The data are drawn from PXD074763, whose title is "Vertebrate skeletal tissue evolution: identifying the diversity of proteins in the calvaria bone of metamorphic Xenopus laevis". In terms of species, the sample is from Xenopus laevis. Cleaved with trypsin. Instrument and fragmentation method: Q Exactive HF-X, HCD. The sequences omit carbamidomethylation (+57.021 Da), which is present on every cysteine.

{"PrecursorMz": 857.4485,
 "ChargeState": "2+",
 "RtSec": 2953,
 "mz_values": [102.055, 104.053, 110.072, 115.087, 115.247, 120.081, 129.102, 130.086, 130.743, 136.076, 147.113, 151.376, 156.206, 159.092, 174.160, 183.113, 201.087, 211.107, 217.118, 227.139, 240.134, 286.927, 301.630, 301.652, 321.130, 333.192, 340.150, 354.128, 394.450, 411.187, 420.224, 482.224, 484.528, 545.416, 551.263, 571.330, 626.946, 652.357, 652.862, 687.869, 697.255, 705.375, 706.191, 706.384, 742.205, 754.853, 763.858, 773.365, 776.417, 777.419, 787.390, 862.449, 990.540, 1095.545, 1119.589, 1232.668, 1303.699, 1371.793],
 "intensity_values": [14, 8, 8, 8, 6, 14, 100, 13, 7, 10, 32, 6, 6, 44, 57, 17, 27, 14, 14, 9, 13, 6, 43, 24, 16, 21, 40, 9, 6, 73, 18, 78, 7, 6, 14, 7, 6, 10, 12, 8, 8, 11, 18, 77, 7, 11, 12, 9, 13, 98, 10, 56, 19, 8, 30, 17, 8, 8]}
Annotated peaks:
147.11  y1 +K
333.19  y2 +W
420.22  y3 +S
551.26  y4 +M
862.45  y7 +PTI
990.54  y8 +K
1119.59  y9 +E
1232.67  y10 +L
1303.70  y11 +A
652.36  y11^2+
687.87  y12^2+ +A
211.11  b2 +[Gln->pyro-Glu]-QV
340.15  b3 +E
411.19  b4 +A
482.22  b5 +A
129.10  y1-H2O
130.09  y1-NH3
183.11  a2
201.09  int. EA
102.06  E immonium
104.05  M immonium
159.09  W immonium
652.86  y11^2+ isotope
Best candidate: [Gln->pyro-Glu]-QVEAALEKPTIMSWK
Est. probability: 0.99
Runners-up: nothing close
PTMs: cyclisation to pyroglutamate on the N-terminus; Elemental formula: C78H124N18O23S; Theoretical neutral mass: 1712.8807 Da; Mass error: +1.0 ppm; Bond coverage: 11 of 14; Neutral mass: 1712.882 Da; Order not fixed by the main ion series: Q1-V2, P9-I11